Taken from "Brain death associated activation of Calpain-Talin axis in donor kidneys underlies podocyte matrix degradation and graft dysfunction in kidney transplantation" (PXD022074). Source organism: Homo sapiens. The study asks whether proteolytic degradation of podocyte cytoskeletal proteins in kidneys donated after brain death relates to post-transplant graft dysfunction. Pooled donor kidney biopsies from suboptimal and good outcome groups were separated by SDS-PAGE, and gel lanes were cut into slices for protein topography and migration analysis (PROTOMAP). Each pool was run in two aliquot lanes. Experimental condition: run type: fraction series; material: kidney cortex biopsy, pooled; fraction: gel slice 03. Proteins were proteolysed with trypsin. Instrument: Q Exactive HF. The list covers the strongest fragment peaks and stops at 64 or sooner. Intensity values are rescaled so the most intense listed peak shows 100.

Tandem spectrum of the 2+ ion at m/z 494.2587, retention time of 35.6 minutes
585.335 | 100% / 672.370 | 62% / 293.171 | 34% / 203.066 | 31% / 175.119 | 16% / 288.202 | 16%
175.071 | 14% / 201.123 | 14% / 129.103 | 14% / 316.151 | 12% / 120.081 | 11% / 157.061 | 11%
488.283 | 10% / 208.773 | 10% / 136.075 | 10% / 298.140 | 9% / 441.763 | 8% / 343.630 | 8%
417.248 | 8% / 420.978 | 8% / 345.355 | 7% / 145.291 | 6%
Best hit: SDLSPAEIR
Reliability: firm
Monoisotopic mass: 986.5033 Da | Precursor error: -0.4 ppm | Bonds covered: 7 of 8 | Source protein: Sodium/nucleoside cotransporter 1 (SLC28A1, O00337) | Taxon: Homo sapiens
Matched peaks: a2 175.071; y1 175.119; int. LS 201.123; b2 203.066; y2 288.202; y5²⁺ 293.171; b3-H2O 298.140; b3 316.151; y3 417.248; y4 488.283; y5 585.335; y6 672.370